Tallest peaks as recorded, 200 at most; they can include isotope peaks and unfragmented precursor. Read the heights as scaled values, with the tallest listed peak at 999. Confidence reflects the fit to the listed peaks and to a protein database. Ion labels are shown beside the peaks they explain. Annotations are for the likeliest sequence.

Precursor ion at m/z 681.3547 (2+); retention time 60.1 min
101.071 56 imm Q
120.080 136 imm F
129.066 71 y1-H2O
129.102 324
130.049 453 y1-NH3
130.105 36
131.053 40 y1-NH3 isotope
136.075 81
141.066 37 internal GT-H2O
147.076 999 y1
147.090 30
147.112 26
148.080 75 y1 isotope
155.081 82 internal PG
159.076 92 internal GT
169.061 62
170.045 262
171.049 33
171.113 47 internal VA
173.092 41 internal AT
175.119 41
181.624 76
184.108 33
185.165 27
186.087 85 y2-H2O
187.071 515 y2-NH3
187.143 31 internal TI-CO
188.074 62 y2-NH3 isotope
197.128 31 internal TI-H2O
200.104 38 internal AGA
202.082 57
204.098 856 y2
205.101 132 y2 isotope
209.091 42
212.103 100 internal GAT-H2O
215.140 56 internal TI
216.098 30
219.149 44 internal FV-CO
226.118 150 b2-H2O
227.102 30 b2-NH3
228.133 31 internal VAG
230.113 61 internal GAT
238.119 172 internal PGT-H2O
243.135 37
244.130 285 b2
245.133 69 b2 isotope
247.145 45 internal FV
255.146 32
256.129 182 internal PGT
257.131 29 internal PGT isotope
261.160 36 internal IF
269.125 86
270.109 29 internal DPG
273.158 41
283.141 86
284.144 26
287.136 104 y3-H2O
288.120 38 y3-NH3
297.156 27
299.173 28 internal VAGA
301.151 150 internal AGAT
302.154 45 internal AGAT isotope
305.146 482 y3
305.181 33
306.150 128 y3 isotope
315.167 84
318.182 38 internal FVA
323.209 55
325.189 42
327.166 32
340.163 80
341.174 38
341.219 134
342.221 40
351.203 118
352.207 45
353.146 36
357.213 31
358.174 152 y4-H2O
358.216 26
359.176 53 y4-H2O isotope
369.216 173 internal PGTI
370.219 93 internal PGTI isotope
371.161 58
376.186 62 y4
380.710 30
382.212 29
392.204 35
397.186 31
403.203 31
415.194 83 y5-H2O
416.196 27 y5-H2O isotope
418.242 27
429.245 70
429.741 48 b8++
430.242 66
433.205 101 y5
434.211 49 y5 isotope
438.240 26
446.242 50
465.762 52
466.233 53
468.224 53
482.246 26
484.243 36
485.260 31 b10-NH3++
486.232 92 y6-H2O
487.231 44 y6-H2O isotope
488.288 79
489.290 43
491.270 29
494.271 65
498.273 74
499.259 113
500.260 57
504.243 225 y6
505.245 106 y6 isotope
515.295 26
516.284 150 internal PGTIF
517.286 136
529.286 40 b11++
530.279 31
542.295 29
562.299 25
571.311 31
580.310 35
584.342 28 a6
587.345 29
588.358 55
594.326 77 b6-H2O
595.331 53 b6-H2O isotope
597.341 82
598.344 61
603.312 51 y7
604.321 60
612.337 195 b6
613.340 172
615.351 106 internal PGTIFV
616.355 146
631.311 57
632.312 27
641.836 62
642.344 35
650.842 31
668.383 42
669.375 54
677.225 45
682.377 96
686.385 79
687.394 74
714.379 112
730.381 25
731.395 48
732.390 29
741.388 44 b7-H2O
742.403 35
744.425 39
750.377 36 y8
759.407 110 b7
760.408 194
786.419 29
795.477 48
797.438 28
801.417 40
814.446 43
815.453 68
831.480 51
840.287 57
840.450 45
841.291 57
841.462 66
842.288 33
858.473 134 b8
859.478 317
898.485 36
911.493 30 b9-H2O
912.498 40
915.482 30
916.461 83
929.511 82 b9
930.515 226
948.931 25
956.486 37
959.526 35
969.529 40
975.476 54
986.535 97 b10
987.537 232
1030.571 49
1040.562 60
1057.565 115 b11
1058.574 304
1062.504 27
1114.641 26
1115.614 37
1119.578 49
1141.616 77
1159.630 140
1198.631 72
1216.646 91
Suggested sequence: KDPGTIFVAGATGQ
Conf.: 99%
Formula: C60H96N16O20 | Calculated mass: 1360.6987 Da | Precursor error: -2.8 ppm | Backbone bonds with an ion: 9 of 13 | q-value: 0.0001 | Termini: one end was not made by the enzyme | Residues whose order the peaks leave open: K1-D2, P3-I6

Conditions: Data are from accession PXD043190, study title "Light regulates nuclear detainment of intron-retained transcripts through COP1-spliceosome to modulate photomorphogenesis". This one is from Arabidopsis thaliana. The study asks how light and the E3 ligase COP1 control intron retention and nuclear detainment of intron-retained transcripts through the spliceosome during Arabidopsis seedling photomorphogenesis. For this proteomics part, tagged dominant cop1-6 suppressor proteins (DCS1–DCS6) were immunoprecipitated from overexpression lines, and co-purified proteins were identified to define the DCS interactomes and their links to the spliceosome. The proteins underwent trypsin digestion. MS instrument: Orbitrap Fusion | fragmentation: HCD.